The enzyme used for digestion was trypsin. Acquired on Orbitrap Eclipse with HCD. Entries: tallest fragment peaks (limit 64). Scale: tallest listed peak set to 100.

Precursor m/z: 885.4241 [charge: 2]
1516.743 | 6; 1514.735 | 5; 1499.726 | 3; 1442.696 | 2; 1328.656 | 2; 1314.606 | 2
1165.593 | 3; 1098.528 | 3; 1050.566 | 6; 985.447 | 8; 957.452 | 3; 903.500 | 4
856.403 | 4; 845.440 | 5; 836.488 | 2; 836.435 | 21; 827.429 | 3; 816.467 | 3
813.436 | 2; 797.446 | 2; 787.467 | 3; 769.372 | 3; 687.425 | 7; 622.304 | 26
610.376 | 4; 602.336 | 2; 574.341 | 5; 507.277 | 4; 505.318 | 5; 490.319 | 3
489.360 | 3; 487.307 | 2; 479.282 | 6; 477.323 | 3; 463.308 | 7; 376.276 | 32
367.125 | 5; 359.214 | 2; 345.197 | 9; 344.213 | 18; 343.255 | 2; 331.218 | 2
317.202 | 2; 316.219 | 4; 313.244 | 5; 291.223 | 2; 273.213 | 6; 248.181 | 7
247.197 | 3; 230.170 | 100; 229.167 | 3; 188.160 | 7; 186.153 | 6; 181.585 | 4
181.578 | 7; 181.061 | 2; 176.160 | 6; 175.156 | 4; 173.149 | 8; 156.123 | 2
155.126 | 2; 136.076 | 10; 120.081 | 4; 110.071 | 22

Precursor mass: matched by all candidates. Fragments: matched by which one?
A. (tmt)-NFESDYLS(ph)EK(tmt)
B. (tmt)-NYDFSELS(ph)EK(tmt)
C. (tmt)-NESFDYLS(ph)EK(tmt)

B: (tmt)-NYDFSELS(ph)EK(tmt). How many b and y ions match? 5 for A, 9 for B and 5 for C.

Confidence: 0.99
Fragment annotation:
120.081  F immonium
136.076  Y immonium
230.170  intact tag
316.219  a1+
344.213  b1+
376.276  y1+
479.282  a2+
487.307  y2-H2O+
505.318  y2+
507.277  b2+
574.341  y3-H3PO4+
622.304  b3+
687.425  y4-H3PO4+
769.372  b4+
816.467  y5-H3PO4+
836.435  precursor-H3PO4++
856.403  b5+
903.500  y6-H3PO4+
957.452  a6+
985.447  b6+
1050.566  y7-H3PO4+
1098.528  b7+
1165.593  y8-H3PO4+
1328.656  y9-H3PO4+